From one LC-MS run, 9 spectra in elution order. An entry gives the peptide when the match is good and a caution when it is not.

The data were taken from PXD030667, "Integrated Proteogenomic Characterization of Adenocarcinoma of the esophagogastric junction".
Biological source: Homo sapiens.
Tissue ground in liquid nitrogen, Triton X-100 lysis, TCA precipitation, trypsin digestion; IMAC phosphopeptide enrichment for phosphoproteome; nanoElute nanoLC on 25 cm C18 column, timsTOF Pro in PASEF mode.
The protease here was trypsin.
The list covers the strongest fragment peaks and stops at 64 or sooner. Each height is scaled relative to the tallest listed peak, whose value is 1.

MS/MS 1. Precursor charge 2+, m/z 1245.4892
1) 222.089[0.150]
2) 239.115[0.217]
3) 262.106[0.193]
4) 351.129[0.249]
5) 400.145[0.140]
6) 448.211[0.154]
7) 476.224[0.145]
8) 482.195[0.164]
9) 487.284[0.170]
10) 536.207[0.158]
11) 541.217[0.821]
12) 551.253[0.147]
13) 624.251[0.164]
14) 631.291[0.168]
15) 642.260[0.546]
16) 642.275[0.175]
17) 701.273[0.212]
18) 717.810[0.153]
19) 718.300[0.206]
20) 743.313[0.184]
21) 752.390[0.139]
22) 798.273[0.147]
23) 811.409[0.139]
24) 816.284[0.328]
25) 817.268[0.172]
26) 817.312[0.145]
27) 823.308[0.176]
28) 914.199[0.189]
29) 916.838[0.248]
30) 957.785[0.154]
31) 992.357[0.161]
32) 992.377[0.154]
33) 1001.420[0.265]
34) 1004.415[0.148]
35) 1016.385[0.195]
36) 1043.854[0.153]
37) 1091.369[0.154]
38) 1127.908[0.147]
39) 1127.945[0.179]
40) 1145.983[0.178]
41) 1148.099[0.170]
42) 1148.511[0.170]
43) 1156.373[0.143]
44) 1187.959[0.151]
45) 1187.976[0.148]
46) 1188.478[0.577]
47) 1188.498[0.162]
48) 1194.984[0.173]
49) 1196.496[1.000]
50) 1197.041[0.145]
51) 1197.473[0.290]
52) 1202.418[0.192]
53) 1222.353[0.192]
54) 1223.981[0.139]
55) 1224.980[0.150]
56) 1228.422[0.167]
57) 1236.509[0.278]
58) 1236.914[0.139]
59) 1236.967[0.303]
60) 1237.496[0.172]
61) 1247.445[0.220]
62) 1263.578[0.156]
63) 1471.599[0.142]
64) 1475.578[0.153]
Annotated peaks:
| m/z | ion |
|---|---|
| 448.21 | y4+ |
| 816.28 | y7+ |
| 1016.39 | y9+ |
| 1194.98 | y22++ |
| 239.12 | b2+ |
| 541.22 | b5+ |
| 642.26 | b6+ |
| 631.29 | y6-H3PO4+ |
| 718.30 | y7-H3PO4+ |
| 798.27 | y7-H2O+ |
| 1148.51 | y11-H3PO4+ |
| 1145.98 | y22-H3PO4++ |
| 624.25 | b6-H2O+ |
| 1196.50 | p-H3PO4++ |
| 1236.51 | p-H2O++ |
| 1236.97 | p-NH3++ |
Possible peptides:
1. THC(cam)AATPSSSEDTETVSNS(ph)SEGR, probability 65%
2. THC(cam)AATPSSSEDTETVS(ph)NSSEGR, probability 15%
3. THC(cam)AATPSSSEDTETVSNSS(ph)EGR, probability 5%
Protein match: Autophagy-related protein 13 (ATG13, O75143)

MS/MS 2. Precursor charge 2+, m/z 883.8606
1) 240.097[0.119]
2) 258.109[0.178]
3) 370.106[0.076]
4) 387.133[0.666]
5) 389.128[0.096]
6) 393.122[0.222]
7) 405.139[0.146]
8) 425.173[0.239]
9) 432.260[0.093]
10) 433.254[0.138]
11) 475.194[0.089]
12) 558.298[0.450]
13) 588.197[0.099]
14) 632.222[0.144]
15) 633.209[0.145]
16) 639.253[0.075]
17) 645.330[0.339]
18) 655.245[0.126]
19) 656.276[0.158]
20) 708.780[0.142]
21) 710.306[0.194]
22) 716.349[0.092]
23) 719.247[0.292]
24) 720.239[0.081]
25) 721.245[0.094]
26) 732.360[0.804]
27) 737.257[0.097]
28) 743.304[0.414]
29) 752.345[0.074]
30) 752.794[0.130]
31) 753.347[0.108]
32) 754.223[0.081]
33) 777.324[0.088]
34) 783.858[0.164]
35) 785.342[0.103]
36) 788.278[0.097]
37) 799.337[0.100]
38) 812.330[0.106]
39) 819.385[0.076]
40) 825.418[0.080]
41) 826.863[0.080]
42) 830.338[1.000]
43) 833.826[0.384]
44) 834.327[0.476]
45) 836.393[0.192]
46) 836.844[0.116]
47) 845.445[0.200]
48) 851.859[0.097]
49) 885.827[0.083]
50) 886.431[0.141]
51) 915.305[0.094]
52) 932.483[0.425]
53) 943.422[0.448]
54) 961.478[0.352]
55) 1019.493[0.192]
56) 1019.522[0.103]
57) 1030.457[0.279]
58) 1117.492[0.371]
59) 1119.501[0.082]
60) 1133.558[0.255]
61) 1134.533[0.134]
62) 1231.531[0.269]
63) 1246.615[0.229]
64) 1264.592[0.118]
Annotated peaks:
| m/z | ion |
|---|---|
| 432.26 | y4+ |
| 656.28 | y6+ |
| 743.30 | y7+ |
| 830.34 | y8+ |
| 943.42 | y9+ |
| 1030.46 | y10+ |
| 1117.49 | y11+ |
| 1231.53 | y12+ |
| 258.11 | b2+ |
| 405.14 | b3+ |
| 737.26 | b6+ |
| 558.30 | y6-H3PO4+ |
| 639.25 | y6-NH3+ |
| 645.33 | y7-H3PO4+ |
| 732.36 | y8-H3PO4+ |
| 812.33 | y8-H2O+ |
| 845.45 | y9-H3PO4+ |
| 932.48 | y10-H3PO4+ |
| 1019.52 | y11-H3PO4+ |
| 1133.56 | y12-H3PO4+ |
| 1264.59 | y13-H3PO4+ |
| 240.10 | b2-H2O+ |
| 387.13 | b3-H2O+ |
| 632.22 | b5-H2O+ |
| 633.21 | b5-NH3+ |
| 719.25 | b6-H2O+ |
| 720.24 | b6-NH3+ |
| 851.86 | p-CH4SO++ |
Possible peptides:
1. EQM(ox)MNSSISSGS(ph)GSLR, probability 85%
2. EQM(ox)MNSSISSGSGS(ph)LR, probability 15%
Formula: C64H112N21O31PS2
Backbone bonds with an ion: 10 of 15
Protein match: Disks large homolog 1 (DLG1, Q12959)
Order taken from the database: E1-Q2, G11-S12, G13-R16

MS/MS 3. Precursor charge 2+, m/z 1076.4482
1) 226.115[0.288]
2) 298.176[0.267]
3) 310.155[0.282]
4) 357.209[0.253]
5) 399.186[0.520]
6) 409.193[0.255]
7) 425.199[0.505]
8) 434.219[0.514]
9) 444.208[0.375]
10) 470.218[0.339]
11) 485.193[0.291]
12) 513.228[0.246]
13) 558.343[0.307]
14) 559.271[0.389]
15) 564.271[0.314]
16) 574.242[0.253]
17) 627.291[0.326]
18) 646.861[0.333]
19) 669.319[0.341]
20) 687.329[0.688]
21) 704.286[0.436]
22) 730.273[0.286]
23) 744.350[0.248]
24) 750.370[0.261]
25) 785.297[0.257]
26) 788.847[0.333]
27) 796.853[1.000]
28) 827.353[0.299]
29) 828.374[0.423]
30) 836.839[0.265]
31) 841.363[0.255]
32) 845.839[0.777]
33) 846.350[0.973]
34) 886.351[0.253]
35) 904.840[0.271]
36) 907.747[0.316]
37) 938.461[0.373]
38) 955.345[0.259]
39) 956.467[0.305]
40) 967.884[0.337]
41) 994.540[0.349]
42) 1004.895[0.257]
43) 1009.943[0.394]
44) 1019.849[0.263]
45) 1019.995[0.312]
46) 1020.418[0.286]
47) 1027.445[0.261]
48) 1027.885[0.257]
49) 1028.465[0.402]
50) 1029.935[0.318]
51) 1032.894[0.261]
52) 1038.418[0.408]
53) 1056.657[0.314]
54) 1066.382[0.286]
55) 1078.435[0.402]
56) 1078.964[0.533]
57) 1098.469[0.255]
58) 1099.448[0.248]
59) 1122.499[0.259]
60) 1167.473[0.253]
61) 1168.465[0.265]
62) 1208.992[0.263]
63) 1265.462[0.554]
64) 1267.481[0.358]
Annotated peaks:
| m/z | ion |
|---|---|
| 425.20 | y3+ |
| 827.35 | y7+ |
| 1098.47 | y10+ |
| 1265.46 | y11+ |
| 845.84 | y16++ |
| 559.27 | b6+ |
| 687.33 | b8+ |
| 1167.47 | y11-H3PO4+ |
| 796.85 | y16-H3PO4++ |
| 836.84 | y16-H2O++ |
| 967.88 | y19-NH3++ |
| 444.21 | b5-H2O+ |
| 669.32 | b8-H2O+ |
| 956.47 | b11-H3PO4+ |
| 1027.45 | p-H3PO4++ |
Possible peptides:
1. LSSSSPGATVS(ph)PSSSDAEYDK, probability 80%
2. other, probability 20%

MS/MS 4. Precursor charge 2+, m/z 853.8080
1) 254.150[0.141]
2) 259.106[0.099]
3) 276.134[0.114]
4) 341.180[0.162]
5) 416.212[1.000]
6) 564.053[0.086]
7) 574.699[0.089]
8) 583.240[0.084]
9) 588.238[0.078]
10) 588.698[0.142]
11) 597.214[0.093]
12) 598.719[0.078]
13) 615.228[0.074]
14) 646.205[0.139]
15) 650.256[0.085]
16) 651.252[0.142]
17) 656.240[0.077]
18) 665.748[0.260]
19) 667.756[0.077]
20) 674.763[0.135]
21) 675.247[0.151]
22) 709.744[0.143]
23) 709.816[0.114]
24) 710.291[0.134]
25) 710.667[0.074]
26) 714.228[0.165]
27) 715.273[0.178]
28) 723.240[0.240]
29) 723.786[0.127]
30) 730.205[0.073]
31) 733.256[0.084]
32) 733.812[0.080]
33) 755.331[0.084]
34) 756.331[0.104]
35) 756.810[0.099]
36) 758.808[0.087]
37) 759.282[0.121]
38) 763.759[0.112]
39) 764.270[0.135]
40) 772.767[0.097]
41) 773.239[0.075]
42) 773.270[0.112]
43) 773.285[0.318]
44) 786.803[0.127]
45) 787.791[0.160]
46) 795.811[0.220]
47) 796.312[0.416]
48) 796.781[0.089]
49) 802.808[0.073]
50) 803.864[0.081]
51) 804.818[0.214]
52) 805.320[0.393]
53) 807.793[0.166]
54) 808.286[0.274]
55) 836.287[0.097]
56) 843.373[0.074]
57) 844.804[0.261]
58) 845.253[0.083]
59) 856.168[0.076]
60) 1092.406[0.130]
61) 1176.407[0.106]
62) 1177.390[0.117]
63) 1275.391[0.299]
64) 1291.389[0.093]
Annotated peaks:
| m/z | ion |
|---|---|
| 416.21 | y5+ |
| 1092.41 | y10+ |
| 276.13 | b2+ |
| 615.23 | b5+ |
| 1291.39 | b10+ |
| 646.21 | b10++ |
| 723.24 | b12++ |
| 772.77 | b13++ |
| 259.11 | b2-NH3+ |
| 597.21 | b5-H2O+ |
| 714.23 | b12-H2O++ |
| 723.79 | b13-H3PO4++ |
| 763.76 | b13-H2O++ |
| 764.27 | b13-NH3++ |
| 807.79 | b14-NH3++ |
| 804.82 | p-H3PO4++ |
| 844.80 | p-H2O++ |
| 254.15 | int PGV |
| 341.18 | int PGVS |
| 773.27 | b13++ isotope |
| 805.32 | p-H3PO4++ isotope |
Possible peptides:
1. QFS(ph)TAS(ph)DHEQPGVSG, probability 65%
2. QFST(ph)AS(ph)DHEQPGVSG, probability 25%
Protein match: TBC1 domain family member 9B (TBC1D9B, Q66K14)

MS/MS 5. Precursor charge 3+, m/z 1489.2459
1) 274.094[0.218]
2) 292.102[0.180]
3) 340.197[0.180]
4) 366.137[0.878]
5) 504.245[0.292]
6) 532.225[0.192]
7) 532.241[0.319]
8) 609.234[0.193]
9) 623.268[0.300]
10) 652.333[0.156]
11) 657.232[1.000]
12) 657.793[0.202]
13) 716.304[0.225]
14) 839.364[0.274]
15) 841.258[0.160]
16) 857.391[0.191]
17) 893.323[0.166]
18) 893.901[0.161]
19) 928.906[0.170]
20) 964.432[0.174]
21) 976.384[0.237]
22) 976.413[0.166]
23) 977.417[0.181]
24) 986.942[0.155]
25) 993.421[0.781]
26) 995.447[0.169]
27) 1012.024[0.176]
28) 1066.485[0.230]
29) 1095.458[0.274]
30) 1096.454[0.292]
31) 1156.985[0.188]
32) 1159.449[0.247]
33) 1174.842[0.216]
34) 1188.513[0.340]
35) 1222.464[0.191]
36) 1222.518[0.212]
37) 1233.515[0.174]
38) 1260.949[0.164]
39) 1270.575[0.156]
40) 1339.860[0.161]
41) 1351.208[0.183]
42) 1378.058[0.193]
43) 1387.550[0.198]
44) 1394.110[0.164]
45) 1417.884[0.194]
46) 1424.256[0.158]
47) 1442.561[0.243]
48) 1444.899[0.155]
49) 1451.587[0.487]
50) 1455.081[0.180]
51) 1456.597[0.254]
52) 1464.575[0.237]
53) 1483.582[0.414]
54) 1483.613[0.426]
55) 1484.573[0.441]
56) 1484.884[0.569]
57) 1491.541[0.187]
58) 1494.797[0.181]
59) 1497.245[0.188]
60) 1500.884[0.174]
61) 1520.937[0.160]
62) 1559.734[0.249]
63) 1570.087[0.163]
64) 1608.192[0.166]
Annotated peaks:
| m/z | ion |
|---|---|
| 623.27 | y5+ |
| 1095.46 | y9+ |
| 993.42 | b9+ |
| 532.24 | b5-NH3+ |
| 976.41 | b9-NH3+ |
| 1270.58 | b12-H2O+ |
| 1222.52 | b22-H3PO4++ |
| 1456.60 | p-H3PO4+++ |
| 1483.58 | p-NH3+++ |
| 977.42 | b9-NH3+ isotope |
| 1096.45 | y9+ isotope |
Possible peptides:
1. QSGLYDSQNPPTVNNC(cam)AQDRES(ph)PDGS(ph)YTEEQSQESEMK, probability 15%
2. QSGLYDSQNPPTVNNC(cam)AQDRES(ph)PDGSYTEEQS(ph)QESEMK, probability 10%
3. QSGLYDSQNPPTVNNC(cam)AQDRES(ph)PDGSYT(ph)EEQSQESEMK, probability 10%
4. QSGLYDSQNPPTVNNC(cam)AQDRES(ph)PDGSY(ph)TEEQSQESEMK, probability 5%
5. other, probability 60%

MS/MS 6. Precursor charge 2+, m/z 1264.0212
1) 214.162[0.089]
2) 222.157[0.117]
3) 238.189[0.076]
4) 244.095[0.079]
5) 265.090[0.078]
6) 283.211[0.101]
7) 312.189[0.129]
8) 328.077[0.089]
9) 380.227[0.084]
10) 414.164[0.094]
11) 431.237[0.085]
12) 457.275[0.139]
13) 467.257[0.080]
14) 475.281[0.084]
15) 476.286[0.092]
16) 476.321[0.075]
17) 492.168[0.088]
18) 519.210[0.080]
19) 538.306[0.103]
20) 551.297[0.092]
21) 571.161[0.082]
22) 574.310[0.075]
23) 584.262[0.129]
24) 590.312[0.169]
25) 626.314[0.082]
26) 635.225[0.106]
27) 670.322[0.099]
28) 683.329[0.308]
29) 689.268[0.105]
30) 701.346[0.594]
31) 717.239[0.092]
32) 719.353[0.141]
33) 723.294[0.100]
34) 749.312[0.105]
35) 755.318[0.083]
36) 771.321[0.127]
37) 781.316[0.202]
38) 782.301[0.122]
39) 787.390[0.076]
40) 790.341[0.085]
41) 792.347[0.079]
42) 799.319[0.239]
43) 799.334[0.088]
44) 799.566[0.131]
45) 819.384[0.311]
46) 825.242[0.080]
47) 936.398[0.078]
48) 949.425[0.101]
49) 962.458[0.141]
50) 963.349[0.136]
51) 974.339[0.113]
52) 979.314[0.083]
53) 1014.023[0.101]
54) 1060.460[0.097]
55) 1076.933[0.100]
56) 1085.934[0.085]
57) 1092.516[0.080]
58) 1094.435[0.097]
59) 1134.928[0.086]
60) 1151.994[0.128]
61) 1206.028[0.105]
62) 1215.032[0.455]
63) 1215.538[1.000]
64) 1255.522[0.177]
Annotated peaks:
| m/z | ion |
|---|---|
| 475.28 | y4+ |
| 590.31 | y5+ |
| 819.38 | y7+ |
| 799.32 | b7+ |
| 781.32 | b13++ |
| 457.28 | y4-H2O+ |
| 949.43 | y8-NH3+ |
| 1094.44 | y19-H3PO4++ |
| 1134.93 | y19-NH3++ |
| 312.19 | b3-NH3+ |
| 701.35 | b7-H3PO4+ |
| 782.30 | b7-NH3+ |
| 771.32 | a7+ |
| 1215.03 | p-H3PO4++ |
| 1255.52 | p-NH3++ |
| 492.17 | int FNDD |
| 519.21 | int EPYE |
| 1215.54 | p-H3PO4++ isotope |
Possible peptides:
1. KLSS(ph)SSEPYEEDEFNDDQSIK, probability 30%
2. KLSSS(ph)SEPYEEDEFNDDQSIK, probability 25%
3. KLS(ph)SSSEPYEEDEFNDDQSIK, probability 20%
4. KLSSSS(ph)EPYEEDEFNDDQSIK, probability 15%
Protein match: SWI/SNF-related matrix-associated actin-dependent regulator of chromatin subfamily A containing DEAD/H box 1 (SMARCAD1, Q9H4L7)

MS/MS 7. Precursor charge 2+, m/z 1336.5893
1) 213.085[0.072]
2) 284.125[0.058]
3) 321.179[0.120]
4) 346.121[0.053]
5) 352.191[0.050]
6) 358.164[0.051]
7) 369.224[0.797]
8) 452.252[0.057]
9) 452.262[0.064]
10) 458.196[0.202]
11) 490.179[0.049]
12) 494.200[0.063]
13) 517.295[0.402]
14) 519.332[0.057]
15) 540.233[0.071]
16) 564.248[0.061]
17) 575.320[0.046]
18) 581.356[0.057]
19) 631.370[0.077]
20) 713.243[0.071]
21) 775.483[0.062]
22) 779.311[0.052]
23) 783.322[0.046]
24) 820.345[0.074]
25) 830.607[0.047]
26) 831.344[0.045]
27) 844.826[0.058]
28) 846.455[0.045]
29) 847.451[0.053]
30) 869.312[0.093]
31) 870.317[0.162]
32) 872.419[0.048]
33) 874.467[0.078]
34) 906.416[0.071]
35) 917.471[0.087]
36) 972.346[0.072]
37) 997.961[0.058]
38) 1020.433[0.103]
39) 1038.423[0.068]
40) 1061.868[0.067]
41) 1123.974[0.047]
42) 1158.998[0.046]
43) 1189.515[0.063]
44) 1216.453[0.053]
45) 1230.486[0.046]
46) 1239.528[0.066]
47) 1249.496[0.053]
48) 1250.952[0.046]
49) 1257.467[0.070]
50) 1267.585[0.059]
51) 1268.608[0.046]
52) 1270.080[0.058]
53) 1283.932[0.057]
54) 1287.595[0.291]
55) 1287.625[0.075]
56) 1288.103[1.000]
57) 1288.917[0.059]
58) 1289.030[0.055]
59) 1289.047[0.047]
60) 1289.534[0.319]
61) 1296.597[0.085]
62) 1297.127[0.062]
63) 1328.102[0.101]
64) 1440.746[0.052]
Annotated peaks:
| m/z | ion |
|---|---|
| 369.22 | y3+ |
| 458.20 | b4+ |
| 1020.43 | b9+ |
| 352.19 | y3-NH3+ |
| 452.26 | y4-H3PO4+ |
| 775.48 | y7-H3PO4+ |
| 540.23 | b5-NH3+ |
| 1287.60 | p-H3PO4++ |
| 1328.10 | p-NH3++ |
Possible peptides:
1. GREDVSNFDDEFTSEAPILT(ph)PPR, probability 55%
2. other, probability 45%

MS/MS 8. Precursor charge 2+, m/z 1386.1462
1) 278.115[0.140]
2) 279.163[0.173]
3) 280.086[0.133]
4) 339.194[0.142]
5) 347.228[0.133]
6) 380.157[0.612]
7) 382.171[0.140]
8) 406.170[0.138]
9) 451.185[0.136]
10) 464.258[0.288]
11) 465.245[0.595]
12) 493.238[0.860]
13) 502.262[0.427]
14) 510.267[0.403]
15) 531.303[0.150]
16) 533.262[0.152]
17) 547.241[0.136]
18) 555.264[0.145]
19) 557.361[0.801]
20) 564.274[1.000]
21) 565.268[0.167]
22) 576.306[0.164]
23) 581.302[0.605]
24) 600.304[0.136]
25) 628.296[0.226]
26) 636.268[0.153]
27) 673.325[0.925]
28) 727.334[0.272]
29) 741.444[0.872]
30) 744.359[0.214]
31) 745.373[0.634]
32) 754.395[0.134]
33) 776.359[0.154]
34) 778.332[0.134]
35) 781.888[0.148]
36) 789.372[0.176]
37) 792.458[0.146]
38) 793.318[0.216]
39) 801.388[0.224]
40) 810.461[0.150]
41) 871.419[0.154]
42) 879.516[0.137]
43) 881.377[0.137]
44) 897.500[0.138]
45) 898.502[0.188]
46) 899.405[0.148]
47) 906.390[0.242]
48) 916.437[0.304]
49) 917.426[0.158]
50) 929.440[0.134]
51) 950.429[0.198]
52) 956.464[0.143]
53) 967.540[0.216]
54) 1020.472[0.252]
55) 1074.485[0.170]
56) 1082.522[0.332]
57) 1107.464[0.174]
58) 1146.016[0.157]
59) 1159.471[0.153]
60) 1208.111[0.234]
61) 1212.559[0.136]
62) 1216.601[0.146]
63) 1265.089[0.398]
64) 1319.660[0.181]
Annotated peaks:
| m/z | ion |
|---|---|
| 347.23 | y3+ |
| 557.36 | y5+ |
| 741.44 | y7+ |
| 1082.52 | y10+ |
| 1265.09 | y24++ |
| 510.27 | b5+ |
| 581.30 | b6+ |
| 744.36 | b7+ |
| 801.39 | b8+ |
| 810.46 | y8-H3PO4+ |
| 897.50 | y9-H3PO4+ |
| 871.42 | y16-H2O++ |
| 380.16 | b4-NH3+ |
| 493.24 | b5-NH3+ |
| 564.27 | b6-NH3+ |
| 727.33 | b7-NH3+ |
| 406.17 | int AYGN |
| 502.26 | int PGLAY |
Possible peptides:
1. QNPGLAYGNPYSGIQESSS(ph)PSPLSIK, probability 80%
2. QNPGLAYGNPYSGIQESS(ph)SPSPLSIK, probability 5%
3. other, probability 15%
Protein match: Calcium-binding and coiled-coil domain-containing protein 2 (CALCOCO2, Q13137)

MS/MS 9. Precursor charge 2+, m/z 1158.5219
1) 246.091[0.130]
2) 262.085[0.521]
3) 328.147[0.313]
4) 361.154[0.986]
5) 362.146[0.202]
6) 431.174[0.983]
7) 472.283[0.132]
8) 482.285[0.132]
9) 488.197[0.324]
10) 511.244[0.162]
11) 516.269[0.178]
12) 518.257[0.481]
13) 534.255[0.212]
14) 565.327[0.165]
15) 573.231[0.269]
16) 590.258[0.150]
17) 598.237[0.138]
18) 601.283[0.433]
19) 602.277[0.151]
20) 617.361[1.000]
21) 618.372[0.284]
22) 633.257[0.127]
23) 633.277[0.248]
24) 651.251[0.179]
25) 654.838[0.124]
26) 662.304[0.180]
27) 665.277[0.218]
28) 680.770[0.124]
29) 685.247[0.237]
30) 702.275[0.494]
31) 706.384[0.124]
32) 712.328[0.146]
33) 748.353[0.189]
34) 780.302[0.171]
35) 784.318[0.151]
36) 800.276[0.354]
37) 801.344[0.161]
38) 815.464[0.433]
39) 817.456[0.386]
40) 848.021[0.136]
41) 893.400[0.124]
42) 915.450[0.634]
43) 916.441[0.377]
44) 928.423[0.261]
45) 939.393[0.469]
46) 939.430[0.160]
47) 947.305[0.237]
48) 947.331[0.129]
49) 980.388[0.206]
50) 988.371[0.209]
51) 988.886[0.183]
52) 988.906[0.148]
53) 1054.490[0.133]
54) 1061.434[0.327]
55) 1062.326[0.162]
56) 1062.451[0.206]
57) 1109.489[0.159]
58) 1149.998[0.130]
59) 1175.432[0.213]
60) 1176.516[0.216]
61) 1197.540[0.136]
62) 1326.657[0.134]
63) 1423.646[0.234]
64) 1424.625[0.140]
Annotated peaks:
| m/z | ion |
|---|---|
| 617.36 | y5+ |
| 815.46 | y7+ |
| 1197.54 | y11+ |
| 1423.65 | y13+ |
| 712.33 | y13++ |
| 431.17 | b4+ |
| 601.28 | b6+ |
| 893.40 | b8+ |
| 1176.52 | b11+ |
| 1150.00 | p-NH3++ |
Possible peptides:
1. SDLDLGYEPEGSAS(ph)PTPPYLK, probability 80%
2. SDLDLGYEPEGS(ph)ASPTPPYLK, probability 10%
Protein match: Axin-1 (AXIN1, O15169)